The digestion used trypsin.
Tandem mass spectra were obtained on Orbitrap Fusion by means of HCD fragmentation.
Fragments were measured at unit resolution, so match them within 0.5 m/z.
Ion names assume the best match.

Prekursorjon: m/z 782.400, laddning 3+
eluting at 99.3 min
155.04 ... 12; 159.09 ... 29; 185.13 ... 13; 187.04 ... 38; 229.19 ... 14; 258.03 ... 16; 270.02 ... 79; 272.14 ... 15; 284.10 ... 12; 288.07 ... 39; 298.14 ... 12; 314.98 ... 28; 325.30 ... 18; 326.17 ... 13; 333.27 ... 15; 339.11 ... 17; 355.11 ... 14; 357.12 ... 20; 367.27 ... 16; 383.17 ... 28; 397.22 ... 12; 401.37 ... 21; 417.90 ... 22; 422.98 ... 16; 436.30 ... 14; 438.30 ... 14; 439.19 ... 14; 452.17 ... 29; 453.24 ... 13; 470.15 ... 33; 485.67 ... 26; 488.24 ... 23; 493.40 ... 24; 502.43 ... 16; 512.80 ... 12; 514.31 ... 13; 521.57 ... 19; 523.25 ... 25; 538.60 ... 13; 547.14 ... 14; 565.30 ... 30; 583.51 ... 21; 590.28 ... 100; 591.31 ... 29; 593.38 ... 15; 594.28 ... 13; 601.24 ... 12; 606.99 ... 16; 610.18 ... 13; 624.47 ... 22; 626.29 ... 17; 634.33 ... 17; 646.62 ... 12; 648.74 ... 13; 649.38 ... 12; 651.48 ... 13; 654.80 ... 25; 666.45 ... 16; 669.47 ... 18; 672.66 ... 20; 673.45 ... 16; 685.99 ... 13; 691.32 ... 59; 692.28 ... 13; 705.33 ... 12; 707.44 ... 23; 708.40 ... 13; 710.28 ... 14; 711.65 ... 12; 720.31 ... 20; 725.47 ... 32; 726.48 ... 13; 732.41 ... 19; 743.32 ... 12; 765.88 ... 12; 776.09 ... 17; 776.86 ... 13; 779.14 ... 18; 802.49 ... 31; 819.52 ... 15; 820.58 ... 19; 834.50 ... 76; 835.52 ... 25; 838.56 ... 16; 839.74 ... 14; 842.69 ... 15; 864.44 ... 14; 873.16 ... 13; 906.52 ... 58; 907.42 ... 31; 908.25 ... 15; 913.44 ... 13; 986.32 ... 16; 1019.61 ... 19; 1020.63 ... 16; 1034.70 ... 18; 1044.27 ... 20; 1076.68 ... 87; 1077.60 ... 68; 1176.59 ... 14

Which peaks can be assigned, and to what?
Imm-W 159.09, b2 187.04, b3-H2O 270.02, b3 288.07, y2 333.27, b4-H2O 383.17, b5-H2O 470.15, b5 488.24, y4 590.28, y4 M+1 591.31, b6 601.24, y5 691.32, y5 M+1 692.28, b8-H2O 725.47, b8-H2O M+1 726.48, b8 743.32, y16 2+ 873.16, y7 906.52, y7 M+1 907.42, b10 913.44, y8 1019.61, y9 1076.68, y9 M+1 1077.60

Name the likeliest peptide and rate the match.
DATLSIAAIGEQVGLSQTPC[Carbamidomethyl]WK
Confidence in the match: 99%

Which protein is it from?
Transcriptional regulator (BK022_20520, A0A1S1P245), residues 15 to 36.

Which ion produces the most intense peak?
m/z 590.28 is assigned as y4, that is, the last 4 residues (PCWK), charge 1+.

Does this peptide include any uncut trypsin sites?
No missed sites.

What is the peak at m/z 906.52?
Ion: y7. m/z: 906.52. Corresponds to the last 7 residues (SQTPCWK), charge 1+.